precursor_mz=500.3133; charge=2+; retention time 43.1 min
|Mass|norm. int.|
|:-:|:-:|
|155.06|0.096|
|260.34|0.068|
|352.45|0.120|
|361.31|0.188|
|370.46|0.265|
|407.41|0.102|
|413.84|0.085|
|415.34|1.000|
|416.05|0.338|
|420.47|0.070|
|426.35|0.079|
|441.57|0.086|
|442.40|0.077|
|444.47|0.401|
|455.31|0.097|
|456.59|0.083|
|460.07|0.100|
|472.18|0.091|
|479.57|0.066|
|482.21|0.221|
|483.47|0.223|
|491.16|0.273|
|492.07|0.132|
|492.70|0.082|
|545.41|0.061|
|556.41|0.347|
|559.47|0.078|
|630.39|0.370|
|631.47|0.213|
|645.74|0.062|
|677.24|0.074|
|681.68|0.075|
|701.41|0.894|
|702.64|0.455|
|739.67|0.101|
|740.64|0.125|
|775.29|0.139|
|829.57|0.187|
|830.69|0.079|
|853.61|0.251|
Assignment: GLKAADAILK (0.99)
Chemical formula: C45H82N12O13; Monoisotopic mass: 998.6124 Da; Error: -0.4 ppm; Share of listed intensity explained: 57%; Cleavages seen: 8 of 9; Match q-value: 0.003; Observed mass: 998.612 Da
Peak annotations:
415.34: y8 2+
701.41: y7
444.47: y4
630.39: y6
556.41: b6
370.46: b4
853.61: b9
829.57: y8
740.64: b8
352.45: b4-H2O
472.18: y9 2+
441.57: b5
426.35: y4-H2O
830.69: y8 13C
559.47: y5
260.34: y2

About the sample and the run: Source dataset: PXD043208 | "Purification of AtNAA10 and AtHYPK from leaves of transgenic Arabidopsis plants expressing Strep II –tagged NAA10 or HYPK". Sample organism: Arabidopsis thaliana. Peptides were generated by digestion with trypsin. Note that the data were acquired on Q Exactive HF with CID fragmentation. Fragment tolerance: 0.5 m/z.